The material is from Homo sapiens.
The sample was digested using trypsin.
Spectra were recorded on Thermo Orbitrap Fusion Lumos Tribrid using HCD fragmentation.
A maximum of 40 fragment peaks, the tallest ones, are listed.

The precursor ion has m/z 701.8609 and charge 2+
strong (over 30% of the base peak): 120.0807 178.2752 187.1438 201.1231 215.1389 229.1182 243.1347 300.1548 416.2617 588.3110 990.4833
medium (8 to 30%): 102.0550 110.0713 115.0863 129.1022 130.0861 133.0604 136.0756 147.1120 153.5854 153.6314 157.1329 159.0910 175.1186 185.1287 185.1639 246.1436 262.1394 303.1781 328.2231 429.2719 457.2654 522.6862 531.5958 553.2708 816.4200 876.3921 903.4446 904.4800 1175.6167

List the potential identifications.
* VEALSSLDGDLAGR [confident]

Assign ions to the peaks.
m/z 175.1186: y1
m/z 303.1781: y3
m/z 416.2617: y4
m/z 588.3110: y6
m/z 816.4200: y8
m/z 903.4446: y9
m/z 990.4833: y10
m/z 229.1182: b2
m/z 300.1548: b3
m/z 201.1231: a2
m/z 157.1329: AL-28 internal
m/z 185.1287: AL internal
m/z 102.0550: immonium E

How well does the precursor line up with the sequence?
Theoretical m/z = 701.8623, thus error = -1.9 ppm.

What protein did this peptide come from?
Creatine kinase B-type (CKB, P12277), residues 159 to 172.

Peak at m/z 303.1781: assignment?
m/z 303.1781 = y3; the last 3 residues (AGR), charge 1+.